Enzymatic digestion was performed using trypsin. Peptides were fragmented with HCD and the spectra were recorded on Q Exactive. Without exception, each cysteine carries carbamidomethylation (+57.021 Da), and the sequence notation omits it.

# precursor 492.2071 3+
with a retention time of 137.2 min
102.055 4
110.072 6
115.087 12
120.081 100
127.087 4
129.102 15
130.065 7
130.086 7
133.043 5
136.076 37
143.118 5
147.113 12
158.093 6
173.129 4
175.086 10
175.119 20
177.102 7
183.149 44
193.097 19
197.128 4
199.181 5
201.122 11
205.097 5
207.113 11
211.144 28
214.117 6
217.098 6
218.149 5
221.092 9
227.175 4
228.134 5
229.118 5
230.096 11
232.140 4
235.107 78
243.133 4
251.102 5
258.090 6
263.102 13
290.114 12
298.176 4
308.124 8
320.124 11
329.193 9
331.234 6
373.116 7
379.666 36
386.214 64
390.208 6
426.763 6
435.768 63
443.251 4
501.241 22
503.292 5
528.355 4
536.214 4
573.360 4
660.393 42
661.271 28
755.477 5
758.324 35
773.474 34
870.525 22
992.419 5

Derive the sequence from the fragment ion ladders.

The uncharged mass of the precursor at m/z 492.2071 (3+) is 1473.599 Da.

The y-ion series, read from the C-terminus, with a start of 19.018 (water plus a proton):
y1 175.119: +156.101 = R
y2 232.140: +57.021 = G
y3 329.193: +97.053 = P
y4 386.214: +57.021 = G
y5 501.241: +115.027 = D
y6 661.271: +160.030 = C(+57.02)
y7 758.324: +97.053 = P
y9 992.419: +234.095 = maybe A + Y, or F + S, or H + P; order not shown
From the last y ion up to MH+: 482.19 = an unassigned stretch

b series, N-terminal residue first, counted from a proton (1.007):
b2 263.102: +262.095 = maybe D + F, or M + M; order not shown
b3 320.124: +57.022 = G

Between the cleavages of b 320.124 and y 992.419, by the precursor mass: 163.07 = Y

So far the sequence reads {262.095}GY{234.095}PCDGPGR, with masses in place of the unread parts.

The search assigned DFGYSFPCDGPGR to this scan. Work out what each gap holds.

- DF: calculated 262.095, observed 262.095
- SF: calculated 234.100, observed 234.095
Peptide mass: 1473.598 Da (calculated).

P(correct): 0.99
Fragment annotation: immonium F 120.08, a2 235.11, y4 386.21, immonium Y 136.08, y7²⁺ 379.67, y7 758.32, y6 661.27, y5 501.24, y1 175.12, internal-GY-CO 193.10, b2 263.10, internal-GYS-H2O 290.11, b3 320.12, internal-PC-CO 230.10, internal-GY 221.09, y3 329.19, internal-GYS 308.12, internal-FG-CO 177.10, internal-PCD 373.12, internal-PC 258.09, y1-NH3 158.09, internal-YS 251.10, internal-FG 205.10, y9 992.42, immonium C(cam) 133.04, y2 232.14